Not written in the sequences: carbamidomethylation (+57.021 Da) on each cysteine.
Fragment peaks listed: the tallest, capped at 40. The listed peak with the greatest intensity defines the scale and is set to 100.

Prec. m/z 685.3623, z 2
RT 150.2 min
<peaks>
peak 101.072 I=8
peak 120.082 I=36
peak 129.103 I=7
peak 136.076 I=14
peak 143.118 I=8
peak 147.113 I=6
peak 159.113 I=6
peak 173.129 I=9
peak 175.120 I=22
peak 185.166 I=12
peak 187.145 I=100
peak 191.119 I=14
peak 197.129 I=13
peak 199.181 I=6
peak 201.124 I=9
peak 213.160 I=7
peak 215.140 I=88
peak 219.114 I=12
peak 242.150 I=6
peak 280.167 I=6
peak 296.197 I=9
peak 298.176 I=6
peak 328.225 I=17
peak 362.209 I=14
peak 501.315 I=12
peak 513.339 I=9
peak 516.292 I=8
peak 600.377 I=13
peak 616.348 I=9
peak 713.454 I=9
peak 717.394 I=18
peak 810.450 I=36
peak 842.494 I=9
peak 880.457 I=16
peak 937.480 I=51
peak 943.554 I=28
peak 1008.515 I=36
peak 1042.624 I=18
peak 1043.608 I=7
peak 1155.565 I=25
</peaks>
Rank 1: TLFAGYTDNLVR
Est. probability: 99%
Calculated mass: 1368.7038 Da | Mass error: +4.6 ppm | Share of listed intensity explained: 64% | Species: Homo sapiens | Measured neutral mass: 1368.710 Da | Order taken from the database: T1-L2, N9-V11
What each peak is:
<peaks>
peak 101.072 I=8 = none
peak 120.082 I=36 = immonium F
peak 129.103 I=7 = none
peak 136.076 I=14 = immonium Y
peak 143.118 I=8 = none
peak 147.113 I=6 = none
peak 159.113 I=6 = none
peak 173.129 I=9 = none
peak 175.120 I=22 = y1
peak 185.166 I=12 = internal LV-CO
peak 187.145 I=100 = a2
peak 191.119 I=14 = internal FA-CO
peak 197.129 I=13 = b2-H2O
peak 199.181 I=6 = none
peak 201.124 I=9 = none
peak 213.160 I=7 = internal LV
peak 215.140 I=88 = b2
peak 219.114 I=12 = internal FA
peak 242.150 I=6 = none
peak 280.167 I=6 = none
peak 296.197 I=9 = none
peak 298.176 I=6 = none
peak 328.225 I=17 = none
peak 362.209 I=14 = b3
peak 501.315 I=12 = y4
peak 513.339 I=9 = none
peak 516.292 I=8 = none
peak 600.377 I=13 = none
peak 616.348 I=9 = y5
peak 713.454 I=9 = none
peak 717.394 I=18 = y6
peak 810.450 I=36 = none
peak 842.494 I=9 = none
peak 880.457 I=16 = y7
peak 937.480 I=51 = y8
peak 943.554 I=28 = none
peak 1008.515 I=36 = y9
peak 1042.624 I=18 = none
peak 1043.608 I=7 = none
peak 1155.565 I=25 = none
</peaks>

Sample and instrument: Source organism: Homo sapiens. Sample conditions: material: colorectal tissue, microdissected cells (FFPE); clinical group: cancer. The fragments were produced by HCD.